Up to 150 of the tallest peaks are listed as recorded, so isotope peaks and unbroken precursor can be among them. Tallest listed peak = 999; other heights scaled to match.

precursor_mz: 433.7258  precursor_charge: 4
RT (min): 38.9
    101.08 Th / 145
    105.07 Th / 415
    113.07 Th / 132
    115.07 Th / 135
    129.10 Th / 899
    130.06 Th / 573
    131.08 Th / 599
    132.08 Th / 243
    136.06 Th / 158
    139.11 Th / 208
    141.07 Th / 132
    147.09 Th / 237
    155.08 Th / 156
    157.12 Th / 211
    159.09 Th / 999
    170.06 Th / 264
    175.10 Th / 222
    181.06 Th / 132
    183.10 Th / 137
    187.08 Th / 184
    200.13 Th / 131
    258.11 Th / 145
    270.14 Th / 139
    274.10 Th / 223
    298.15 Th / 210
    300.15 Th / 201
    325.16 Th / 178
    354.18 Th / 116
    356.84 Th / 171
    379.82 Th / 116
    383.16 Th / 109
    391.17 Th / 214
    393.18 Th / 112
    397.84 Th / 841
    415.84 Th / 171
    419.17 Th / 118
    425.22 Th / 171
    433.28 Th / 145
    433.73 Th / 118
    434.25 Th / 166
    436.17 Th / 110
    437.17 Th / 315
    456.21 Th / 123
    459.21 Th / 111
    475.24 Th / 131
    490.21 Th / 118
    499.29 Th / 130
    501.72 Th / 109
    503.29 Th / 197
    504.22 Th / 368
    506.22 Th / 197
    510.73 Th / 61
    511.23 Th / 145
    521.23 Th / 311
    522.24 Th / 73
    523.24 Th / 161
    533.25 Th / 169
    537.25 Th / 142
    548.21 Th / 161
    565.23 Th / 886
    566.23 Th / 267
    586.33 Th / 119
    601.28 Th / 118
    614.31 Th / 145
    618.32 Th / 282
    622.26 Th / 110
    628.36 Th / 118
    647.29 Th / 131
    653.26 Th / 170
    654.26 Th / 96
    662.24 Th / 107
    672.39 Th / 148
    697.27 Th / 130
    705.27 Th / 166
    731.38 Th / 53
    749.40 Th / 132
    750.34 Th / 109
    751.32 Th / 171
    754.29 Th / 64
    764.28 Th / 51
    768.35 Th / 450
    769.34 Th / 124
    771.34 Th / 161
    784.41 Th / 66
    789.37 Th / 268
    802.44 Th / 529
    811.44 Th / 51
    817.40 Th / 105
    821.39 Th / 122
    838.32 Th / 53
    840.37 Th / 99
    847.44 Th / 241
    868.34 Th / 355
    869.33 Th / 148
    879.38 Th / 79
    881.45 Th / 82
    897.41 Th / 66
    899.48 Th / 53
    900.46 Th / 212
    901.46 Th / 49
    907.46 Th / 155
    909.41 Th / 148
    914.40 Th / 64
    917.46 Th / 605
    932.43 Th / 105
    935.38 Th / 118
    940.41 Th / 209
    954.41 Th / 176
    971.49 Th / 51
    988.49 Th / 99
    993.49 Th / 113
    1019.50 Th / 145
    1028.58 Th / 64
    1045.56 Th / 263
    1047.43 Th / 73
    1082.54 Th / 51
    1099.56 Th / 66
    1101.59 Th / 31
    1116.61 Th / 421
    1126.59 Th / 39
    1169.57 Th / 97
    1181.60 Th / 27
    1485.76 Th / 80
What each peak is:
503.29  y(4)
618.32  y(5) +D
802.44  y(7) +AL
917.46  y(8) +D
1045.56  y(9) +K
1116.61  y(10) +A
129.10  y(1)-H2O
601.28  y(5)-NH3
784.41  y(7)-H2O
900.46  y(8)-NH3
1099.56  y(10)-NH3
141.07  b(2)-H2O
131.08  a(2)
433.73  p(4+)
901.46  y(8)-NH3 iso1
Leading candidate: ASSADALAKDALDREAK
Certainty: 90%
Modified residues: none
Theoretical neutral mass: 1730.8799 Da
Mass error: -3.3 ppm
Matched intensity: 20%
From protein: PTS lactose transporter subunit IIC (cgR_1766, A0AB72VBQ3)
Location: 37-53
Protein's organism: Corynebacterium glutamicum
Neutral mass: 1730.874 Da

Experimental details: The sample was prepared from Corynebacterium glutamicum ATCC 13032. Sample conditions: strain: ATCC 13032; genotype: wild type; material: cells; medium: glucose minimal medium; time: late exponential phase; treatment: regular iron; dose: 36 µM iron. Proteins were cut into peptides with trypsin. Acquisition instrument: TripleTOF 6600.